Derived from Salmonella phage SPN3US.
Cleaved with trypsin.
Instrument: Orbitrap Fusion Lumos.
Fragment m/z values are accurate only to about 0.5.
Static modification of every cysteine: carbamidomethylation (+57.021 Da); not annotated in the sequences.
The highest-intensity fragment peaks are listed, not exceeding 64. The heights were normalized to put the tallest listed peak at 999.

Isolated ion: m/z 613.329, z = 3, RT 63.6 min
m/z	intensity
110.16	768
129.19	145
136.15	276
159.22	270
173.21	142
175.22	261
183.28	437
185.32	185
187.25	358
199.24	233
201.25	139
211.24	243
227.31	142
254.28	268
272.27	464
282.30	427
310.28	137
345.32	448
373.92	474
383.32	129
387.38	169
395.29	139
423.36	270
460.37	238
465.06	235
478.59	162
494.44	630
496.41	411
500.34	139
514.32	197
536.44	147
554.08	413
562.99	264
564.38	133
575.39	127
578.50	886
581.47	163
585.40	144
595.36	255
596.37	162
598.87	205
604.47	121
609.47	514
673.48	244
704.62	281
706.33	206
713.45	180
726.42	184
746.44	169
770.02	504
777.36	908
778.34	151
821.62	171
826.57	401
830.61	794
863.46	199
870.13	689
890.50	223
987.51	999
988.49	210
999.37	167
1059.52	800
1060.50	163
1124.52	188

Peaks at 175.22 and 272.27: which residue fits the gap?
A residue mass of 97.05, that of proline (P), matches the observed gap of 97.05.

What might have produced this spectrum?
VSLLQTHPVGELYEPR
Certainty: 0.99

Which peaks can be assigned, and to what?
  1059.52 y9
  110.16 Imm-H
  870.13 y15++
  770.02 y13++
  272.27 y2
  282.30 b3-H2O
  826.57 y14++
  187.25 b2
  704.62 y12-H2O++
  136.15 Imm-Y
  159.22 a2
  254.28 y2-H2O
  175.22 y1
  598.87 y10++
  863.46 y7
  713.45 y12++
  581.47 b11++
  1060.50 y9 13C
  201.25 y3++
  395.29 b4-H2O
  564.38 y4
  383.32 y3-H2O